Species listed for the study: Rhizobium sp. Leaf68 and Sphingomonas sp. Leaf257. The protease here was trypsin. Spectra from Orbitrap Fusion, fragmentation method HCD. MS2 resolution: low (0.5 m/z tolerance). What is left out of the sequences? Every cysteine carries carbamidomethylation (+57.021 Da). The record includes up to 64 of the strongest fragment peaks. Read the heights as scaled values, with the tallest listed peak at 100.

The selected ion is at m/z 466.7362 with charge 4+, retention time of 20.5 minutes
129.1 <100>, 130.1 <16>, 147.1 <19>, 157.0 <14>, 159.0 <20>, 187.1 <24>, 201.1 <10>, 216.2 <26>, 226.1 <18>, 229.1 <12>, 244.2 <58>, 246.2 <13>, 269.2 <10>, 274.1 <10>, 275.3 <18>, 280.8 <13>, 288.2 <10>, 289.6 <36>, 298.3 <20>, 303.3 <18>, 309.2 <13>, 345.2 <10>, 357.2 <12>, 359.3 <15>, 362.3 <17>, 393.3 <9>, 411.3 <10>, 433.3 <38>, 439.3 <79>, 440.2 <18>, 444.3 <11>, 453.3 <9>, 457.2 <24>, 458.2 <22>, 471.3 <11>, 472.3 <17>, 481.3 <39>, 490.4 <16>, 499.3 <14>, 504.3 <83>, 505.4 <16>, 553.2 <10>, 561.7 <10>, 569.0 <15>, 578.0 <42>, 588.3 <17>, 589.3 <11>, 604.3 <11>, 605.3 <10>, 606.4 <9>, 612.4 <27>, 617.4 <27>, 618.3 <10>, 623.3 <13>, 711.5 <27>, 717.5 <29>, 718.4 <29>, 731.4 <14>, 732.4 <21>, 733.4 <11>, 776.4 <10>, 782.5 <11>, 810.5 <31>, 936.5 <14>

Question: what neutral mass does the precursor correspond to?
Take the m/z, subtract 1.00728, multiply what remains by 4, and you get 1862.916 Da.

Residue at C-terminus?
Residue: lysine (K).

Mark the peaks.
m/z 129.1: y1-H2O
m/z 147.1: y1
m/z 187.1: b2
m/z 229.1: b4^2
m/z 275.3: y2
m/z 309.2: y6^2
m/z 345.2: y3-NH3
m/z 362.3: y3
m/z 433.3: y4
m/z 439.3: b4-H2O
m/z 457.2: b4
m/z 504.3: y5
m/z 505.4: y5 M+1
m/z 612.4: y12^2
m/z 617.4: y6
m/z 618.3: y6 M+1
m/z 623.3: b6-H2O
m/z 718.4: y7
m/z 936.5: y9

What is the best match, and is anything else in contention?
EGRNPSTGESMTIAASKK [0.99]

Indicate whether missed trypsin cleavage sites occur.
The missed-cleavage count is 2, with no cut after R3 and K17.

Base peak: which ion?
Ion y1-H2O is the peak at m/z 129.1: the last residue (K), charge 1+ after loss of water.

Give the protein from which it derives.
HU family DNA-binding protein (HKX05_16485, A0A7Y7URV5, Sphingomonas sanguinis), residues 59 to 76.

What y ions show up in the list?
y1, y2, y3, y4, y5, y6, y7, y9 and y12.